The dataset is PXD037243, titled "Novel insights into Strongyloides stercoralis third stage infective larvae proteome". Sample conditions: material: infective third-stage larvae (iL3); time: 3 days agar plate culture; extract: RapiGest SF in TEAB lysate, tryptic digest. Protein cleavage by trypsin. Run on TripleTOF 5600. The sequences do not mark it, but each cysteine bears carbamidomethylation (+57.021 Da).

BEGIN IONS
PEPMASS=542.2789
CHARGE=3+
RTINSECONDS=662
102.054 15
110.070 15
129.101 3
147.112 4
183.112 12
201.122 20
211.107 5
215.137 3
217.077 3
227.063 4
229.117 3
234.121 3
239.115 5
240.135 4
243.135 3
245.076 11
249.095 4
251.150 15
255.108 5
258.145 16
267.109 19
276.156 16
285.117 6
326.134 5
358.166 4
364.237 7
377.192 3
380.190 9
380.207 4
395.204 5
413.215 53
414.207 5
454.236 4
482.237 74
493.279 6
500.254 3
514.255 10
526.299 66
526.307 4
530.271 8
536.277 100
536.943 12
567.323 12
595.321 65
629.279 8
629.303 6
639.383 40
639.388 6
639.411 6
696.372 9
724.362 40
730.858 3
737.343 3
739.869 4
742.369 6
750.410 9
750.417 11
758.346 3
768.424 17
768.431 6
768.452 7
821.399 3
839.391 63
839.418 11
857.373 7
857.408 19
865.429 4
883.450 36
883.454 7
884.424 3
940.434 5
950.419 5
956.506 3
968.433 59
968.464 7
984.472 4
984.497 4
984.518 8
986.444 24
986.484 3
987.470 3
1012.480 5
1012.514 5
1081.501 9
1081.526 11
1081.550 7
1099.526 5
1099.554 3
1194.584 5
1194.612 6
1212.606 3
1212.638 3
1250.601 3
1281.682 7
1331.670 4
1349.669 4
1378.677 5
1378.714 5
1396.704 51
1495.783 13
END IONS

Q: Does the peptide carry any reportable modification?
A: No reportable modification.

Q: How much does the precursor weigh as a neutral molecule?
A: Computed: 1623.815 Da. Method: (m/z − 1.00728) × 3.

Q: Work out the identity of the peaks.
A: 147.112: y1 | 276.156: y2 | 413.215: y3 | 526.299: y4 | 639.383: y5 | 768.424: y6 | 883.454: y7 | 1012.480: y8 | 1281.682: y10 | 1396.704: y11 | 1495.783: y12 | 229.117: b2 | 500.254: b4 | 742.369: b6 | 857.408: b7 | 986.444: b8 | 1099.526: b9 | 1212.606: b10 | 1349.669: b11 | 739.869: b12^2 | 129.101: y1-H2O | 258.145: y2-H2O | 395.204: y3-H2O | 750.417: y6-H2O | 865.429: y7-H2O | 1378.714: y11-H2O | 211.107: b2-H2O | 326.134: b3-H2O | 482.237: b4-H2O | 595.321: b5-H2O | 724.362: b6-H2O | 839.391: b7-H2O | 968.433: b8-H2O | 1081.526: b9-H2O | 1194.612: b10-H2O | 1331.670: b11-H2O | 730.858: b12-H2O^2 | 102.054: a1 | 201.122: a2 | 536.277: parent-H2O^3 | 215.137: int LE-CO | 239.115: int HE-CO | 243.135: int LE | 245.076: int ED | 251.150: int LH | 267.109: int HE | 364.237: int LLH | 380.190: int LHE | 493.279: int ELLH | 110.070: imm(H)

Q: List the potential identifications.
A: EVDRLEDELLHEK (very high)

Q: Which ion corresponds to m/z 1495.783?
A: m/z: 1495.783 | Ion: y12 | Description: the last 12 residues (VDRLEDELLHEK), charge 1+